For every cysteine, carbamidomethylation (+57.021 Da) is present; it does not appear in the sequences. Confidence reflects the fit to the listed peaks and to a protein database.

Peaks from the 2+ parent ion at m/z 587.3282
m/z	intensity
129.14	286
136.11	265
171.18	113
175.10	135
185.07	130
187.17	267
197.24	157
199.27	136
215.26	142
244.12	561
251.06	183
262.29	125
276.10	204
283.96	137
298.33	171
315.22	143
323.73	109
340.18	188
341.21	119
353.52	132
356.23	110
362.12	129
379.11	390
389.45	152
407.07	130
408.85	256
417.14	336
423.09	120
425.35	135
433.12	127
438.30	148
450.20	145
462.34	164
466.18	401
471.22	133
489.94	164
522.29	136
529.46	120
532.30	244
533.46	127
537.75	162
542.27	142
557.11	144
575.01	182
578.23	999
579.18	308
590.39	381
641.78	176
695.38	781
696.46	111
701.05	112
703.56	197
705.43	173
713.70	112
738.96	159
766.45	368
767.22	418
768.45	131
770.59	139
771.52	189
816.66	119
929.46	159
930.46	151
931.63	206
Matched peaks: 175.10 is y1; 215.26 is a2; 276.10 is y2; 340.18 is b3-H2O; 408.85 is y7 2+; 462.34 is y4; 466.18 is y8 2+; 471.22 is b4; 578.23 is prec-H2O 2+; 590.39 is y5; 703.56 is y6; 816.66 is y7; 931.63 is y8
Candidate: ELDILKGETR
Match confidence: confident
Calculated monoisotopic mass: 1172.6401 Da | Precursor mass error: +1.5 ppm | Intensity explained: 26% | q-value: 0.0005 | From protein: Putative glutathione S-transferase (TK0001_3561, A0A2N9AS77) | Position in protein: 31-40 | Neutral mass: 1172.642 Da | Order not fixed by the main ion series: E1-L2, G7-E8

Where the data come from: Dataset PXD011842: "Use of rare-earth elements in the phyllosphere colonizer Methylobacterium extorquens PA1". The sample material stems from Methylorubrum extorquens PA1. Recorded for this sample: strain: PA1; material: bacterial cells; setting: in planta (Arabidopsis thaliana phyllosphere). The sample was digested using trypsin. Acquired on Orbitrap Fusion with HCD. MS2 resolution: low (0.5 m/z tolerance).